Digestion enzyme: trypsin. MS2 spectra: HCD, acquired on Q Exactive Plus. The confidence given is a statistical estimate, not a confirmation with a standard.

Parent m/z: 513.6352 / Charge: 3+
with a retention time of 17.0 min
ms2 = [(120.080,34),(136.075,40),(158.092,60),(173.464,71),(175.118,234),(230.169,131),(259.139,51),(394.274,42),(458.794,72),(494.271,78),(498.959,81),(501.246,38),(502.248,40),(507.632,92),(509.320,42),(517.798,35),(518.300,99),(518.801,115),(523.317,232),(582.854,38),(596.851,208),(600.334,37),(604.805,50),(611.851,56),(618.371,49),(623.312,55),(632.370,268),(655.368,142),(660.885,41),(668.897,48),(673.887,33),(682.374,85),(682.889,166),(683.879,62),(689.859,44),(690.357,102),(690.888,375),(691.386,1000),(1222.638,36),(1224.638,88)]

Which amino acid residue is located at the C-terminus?
R, that is, arginine.

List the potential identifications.
[TMT6plex]-SLK[TMT6plex]EEFATR - near certain

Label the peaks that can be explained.
| m/z | ion |
|---|---|
| 120.080 | imm F |
| 158.092 | y1-NH3+ |
| 175.118 | y1+ |
| 230.169 | tag ion |
| 259.139 | y2-NH3+ |
| 394.274 | b3++ |
| 458.794 | b4++ |
| 494.271 | y4+ |
| 507.632 | precursor-H2O+++ |
| 523.317 | b5++ |
| 596.851 | b6++ |
| 611.851 | y8++ |
| 623.312 | y5+ |
| 632.370 | b7++ |
| 673.887 | b8-H2O++ |
| 682.889 | b8++ |

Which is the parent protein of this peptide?
Golgi apparatus membrane protein TVP18 (CTHT_0042780, G0SAM2, Chaetomium thermophilum), residues 2 to 10.

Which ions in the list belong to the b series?
b3, b4, b5, b6, b7 and b8.

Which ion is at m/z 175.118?
m/z 175.118 is y1+: the last residue (R), charge 1+.

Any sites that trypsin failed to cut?
1; cleavage was missed after K3.